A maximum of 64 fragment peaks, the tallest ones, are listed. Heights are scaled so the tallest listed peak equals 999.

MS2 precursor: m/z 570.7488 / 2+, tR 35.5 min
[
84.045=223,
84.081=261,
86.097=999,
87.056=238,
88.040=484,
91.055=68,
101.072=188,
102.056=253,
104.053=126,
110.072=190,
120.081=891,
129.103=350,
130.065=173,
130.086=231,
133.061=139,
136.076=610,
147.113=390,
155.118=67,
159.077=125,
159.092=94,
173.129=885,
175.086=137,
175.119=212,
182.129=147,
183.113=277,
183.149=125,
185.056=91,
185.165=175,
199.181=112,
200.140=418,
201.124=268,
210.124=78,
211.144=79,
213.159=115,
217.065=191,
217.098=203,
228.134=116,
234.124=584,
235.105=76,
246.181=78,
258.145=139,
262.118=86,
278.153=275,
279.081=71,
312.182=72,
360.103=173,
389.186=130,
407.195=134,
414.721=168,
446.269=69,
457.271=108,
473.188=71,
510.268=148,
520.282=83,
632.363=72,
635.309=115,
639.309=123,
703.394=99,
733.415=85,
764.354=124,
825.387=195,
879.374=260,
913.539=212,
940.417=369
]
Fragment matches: y(1) +K = 147.113, y(2) +M = 278.153, y(3) +E = 407.195, y(4) +I = 520.282, y(5) +D = 635.309, y(6) +E = 764.354, y(7) +D = 879.374, b(2) +NF = 262.118, y(1)-H2O = 129.103, y(1)-NH3 = 130.086, y(3)-H2O = 389.186, a(1) = 87.056, a(2) = 234.124, int. DED = 360.103, int. DEDI = 473.188, immonium E-H2O = 84.045, immonium K-NH3 = 84.081, immonium L/I = 86.097, immonium D = 88.040, immonium E = 102.056, immonium M = 104.053, immonium F = 120.081
Proposed peptides:
  NFDEDIEMK	very high, 99%
Modifications: none; Error: +2.2 ppm; Bonds covered: 7 of 8; Measured neutral mass: 1139.483 Da; Order not shown by the fragments: N1-F2

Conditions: Enzyme used for proteolysis: trypsin. Fragmentation used: HCD.